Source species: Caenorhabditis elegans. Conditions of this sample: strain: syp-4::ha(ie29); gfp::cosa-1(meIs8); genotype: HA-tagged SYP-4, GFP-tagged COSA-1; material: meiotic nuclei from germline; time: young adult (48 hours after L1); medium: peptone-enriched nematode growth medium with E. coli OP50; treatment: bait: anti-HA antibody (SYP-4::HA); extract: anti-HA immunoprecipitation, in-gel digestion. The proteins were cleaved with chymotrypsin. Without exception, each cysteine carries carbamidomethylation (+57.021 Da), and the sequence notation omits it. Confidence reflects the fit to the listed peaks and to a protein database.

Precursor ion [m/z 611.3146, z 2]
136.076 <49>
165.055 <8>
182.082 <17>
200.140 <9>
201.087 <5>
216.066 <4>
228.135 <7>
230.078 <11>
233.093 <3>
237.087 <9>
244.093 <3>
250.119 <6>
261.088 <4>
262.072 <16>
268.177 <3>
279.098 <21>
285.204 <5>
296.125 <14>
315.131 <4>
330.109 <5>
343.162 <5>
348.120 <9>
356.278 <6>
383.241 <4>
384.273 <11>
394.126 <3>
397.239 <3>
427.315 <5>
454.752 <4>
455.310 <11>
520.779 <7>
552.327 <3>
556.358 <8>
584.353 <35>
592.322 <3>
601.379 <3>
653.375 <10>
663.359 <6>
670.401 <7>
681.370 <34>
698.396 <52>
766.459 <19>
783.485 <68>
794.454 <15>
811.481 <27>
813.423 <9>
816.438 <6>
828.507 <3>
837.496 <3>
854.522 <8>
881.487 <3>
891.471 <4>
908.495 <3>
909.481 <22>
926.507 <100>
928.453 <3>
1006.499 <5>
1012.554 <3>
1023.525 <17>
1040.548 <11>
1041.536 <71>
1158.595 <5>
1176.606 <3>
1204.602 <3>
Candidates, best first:
1) RKVAENLDNY (prob. 0.99)
Intensity explained: 72%
From protein: Multifunctional fusion protein (alh-6, G5EC31)
Species: Caenorhabditis elegans
Stretches of unproven order: R1-K2
Peaks accounted for:
m/z 182.082: y1+
m/z 296.125: y2+
m/z 285.204: b2+
m/z 384.273: b3+
m/z 455.310: b4+
m/z 584.353: b5+
m/z 698.396: b6+
m/z 811.481: b7+
m/z 926.507: b8+
m/z 1040.548: b9+
m/z 520.779: b9++
m/z 279.098: y2-NH3+
m/z 394.126: y3-NH3+
m/z 268.177: b2-NH3+
m/z 681.370: b6-NH3+
m/z 794.454: b7-NH3+
m/z 397.239: b7-H2O++
m/z 908.495: b8-H2O+
m/z 909.481: b8-NH3+
m/z 454.752: b8-H2O++
m/z 1023.525: b9-NH3+
m/z 356.278: a3+
m/z 427.315: a4+
m/z 556.358: a5+
m/z 670.401: a6+
m/z 783.485: a7+
m/z 1012.554: a9+
m/z 200.140: NL-CO internal
m/z 201.087: AE internal
m/z 228.135: NL internal
m/z 230.078: DN internal
m/z 244.093: EN internal
m/z 315.131: AEN internal
m/z 343.162: NLD internal
m/z 136.076: imm Y